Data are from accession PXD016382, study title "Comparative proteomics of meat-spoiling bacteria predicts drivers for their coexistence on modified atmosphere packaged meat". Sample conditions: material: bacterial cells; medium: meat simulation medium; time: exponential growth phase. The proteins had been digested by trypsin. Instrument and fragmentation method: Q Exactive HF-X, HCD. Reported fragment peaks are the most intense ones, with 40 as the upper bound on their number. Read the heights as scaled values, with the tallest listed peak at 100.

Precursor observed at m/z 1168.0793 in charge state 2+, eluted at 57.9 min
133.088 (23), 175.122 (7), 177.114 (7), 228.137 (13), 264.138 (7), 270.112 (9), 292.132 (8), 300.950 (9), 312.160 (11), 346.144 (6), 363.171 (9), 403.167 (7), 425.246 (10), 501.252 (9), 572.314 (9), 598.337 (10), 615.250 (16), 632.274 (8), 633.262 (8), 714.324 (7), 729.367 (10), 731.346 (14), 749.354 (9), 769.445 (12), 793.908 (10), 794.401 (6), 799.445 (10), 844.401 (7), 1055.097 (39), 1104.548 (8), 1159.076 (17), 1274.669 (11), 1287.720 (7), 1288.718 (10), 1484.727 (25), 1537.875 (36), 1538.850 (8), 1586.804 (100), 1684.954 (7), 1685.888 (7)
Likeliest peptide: QYAGETVPSQGLFLDEVYYR (very likely)
PTMs: none; Monoisotopic mass: 2334.1168 Da; Precursor mass error: +11.7 ppm; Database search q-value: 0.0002; Taxon: Carnobacterium maltaromaticum; Measured neutral mass: 2334.144 Da; Residues the ladder does not order: Q1-Y2, G4-T6, P8-Q10, G11-L12, F13-L14, E16-V17
Peak assignments: y(1) 175.12 | a(2) 264.14 | b(2) 292.13 | b(3)-NH3 346.14 | b(3) 363.17 | b(4)-NH3 403.17 | y(3) 501.25 | b(6)-H2O 632.27 | b(6)-NH3 633.26 | y(5) 729.37 | b(7)-H2O 731.35 | b(7) 749.35 | y(13)++ 793.91 | y(6) 844.40 | y(8) 1104.55 | parent-H2O++ 1159.08 | y(10) 1274.67 | y(13) 1586.80 | y(14) 1685.89